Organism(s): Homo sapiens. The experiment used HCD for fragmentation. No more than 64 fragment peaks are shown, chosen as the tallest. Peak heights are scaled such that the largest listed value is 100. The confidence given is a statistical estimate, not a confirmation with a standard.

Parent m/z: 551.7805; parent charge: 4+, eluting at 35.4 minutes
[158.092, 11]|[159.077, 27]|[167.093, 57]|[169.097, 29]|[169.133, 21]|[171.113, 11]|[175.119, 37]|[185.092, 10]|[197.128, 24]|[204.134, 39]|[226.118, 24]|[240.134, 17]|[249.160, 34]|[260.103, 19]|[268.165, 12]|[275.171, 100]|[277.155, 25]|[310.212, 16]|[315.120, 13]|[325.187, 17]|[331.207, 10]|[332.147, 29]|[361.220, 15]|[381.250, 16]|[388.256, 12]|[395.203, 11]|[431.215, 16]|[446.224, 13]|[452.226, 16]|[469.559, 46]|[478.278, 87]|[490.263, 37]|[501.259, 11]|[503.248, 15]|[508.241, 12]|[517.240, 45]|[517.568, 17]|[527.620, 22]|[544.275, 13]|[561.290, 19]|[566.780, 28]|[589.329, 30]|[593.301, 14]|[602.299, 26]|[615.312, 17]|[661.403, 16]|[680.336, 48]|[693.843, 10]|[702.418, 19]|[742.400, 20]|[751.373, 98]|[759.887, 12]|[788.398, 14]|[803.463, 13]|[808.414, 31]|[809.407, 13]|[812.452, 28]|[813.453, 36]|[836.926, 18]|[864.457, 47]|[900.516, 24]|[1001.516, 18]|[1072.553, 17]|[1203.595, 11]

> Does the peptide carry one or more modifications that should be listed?
Nope.

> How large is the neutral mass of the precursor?
2203.093 Da, the result of (m/z minus 1.00728) times 4.

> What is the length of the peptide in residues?
The peptide is 21 residues long.

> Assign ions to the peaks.
- 158.092: y1-NH3
- 175.119: y1
- 331.207: y3
- 395.203: internal-SAVH
- 452.226: b5
- 478.278: y4
- 501.259: y9++
- 508.241: b10-H2O++
- 544.275: internal-PPSYV
- 566.780: b11++
- 593.301: y5
- 602.299: b12++
- 615.312: internal-PPSYVA
- 680.336: y6
- 751.373: y7
- 759.887: y14++
- 808.414: y15++
- 864.457: y8
- 1001.516: y9
- 1072.553: y10
- 1203.595: b12

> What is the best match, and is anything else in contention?
#1 GSAVHHPPSYVAHLASDFGVR (0.99)

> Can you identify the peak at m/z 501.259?
The peak at m/z 501.259 is the ion y9++, which here means the last 9 residues (HLASDFGVR), charge 2+.

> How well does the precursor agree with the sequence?
The error is +0.3 ppm, given a calculated m/z of 551.7803.

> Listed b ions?
b5, b11 and b12.

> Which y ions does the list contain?
y1, y3, y4, y5, y6, y7, y8, y9, y10, y14 and y15.